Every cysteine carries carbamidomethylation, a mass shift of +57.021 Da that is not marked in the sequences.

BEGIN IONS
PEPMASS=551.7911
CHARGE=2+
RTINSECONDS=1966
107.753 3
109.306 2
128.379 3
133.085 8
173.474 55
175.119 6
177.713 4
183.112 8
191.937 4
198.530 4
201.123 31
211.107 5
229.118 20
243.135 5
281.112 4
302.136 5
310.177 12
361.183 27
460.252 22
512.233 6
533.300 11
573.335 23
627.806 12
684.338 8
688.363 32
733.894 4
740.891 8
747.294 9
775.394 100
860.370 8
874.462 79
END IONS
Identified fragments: 175.119 y1 +R; 361.183 y3 +GE; 460.252 y4 +V; 573.335 y5 +L; 688.363 y6 +D; 775.394 y7 +S; 874.462 y8 +V; 229.118 b2 +EV; 211.107 b2-H2O; 310.177 b3-H2O; 512.233 b5-H2O; 201.123 a2; 302.136 int. VSD
Proposed peptide: EVVSDLVGER (confidence 0.99)
Modified residues: none
Precursor mass error: +0.9 ppm
Intensity explained: 70%
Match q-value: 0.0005
Source protein: Ketol-acid reductoisomerase, mitochondrial (ilv5, B6JVI5)
Position in protein: 279-288
Taxon: Schizosaccharomyces japonicus

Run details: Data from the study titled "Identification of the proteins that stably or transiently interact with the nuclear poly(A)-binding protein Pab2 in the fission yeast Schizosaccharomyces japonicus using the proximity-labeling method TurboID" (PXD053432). Material from Schizosaccharomyces japonicus was analysed. Sample conditions: material: vegetative cells; genotype: parental strain (untagged); treatment: no bait (parental control); extract: streptavidin enrichment of biotinylated proteins. Digestion of the proteins employed trypsin. These are HCD spectra acquired on Orbitrap Fusion.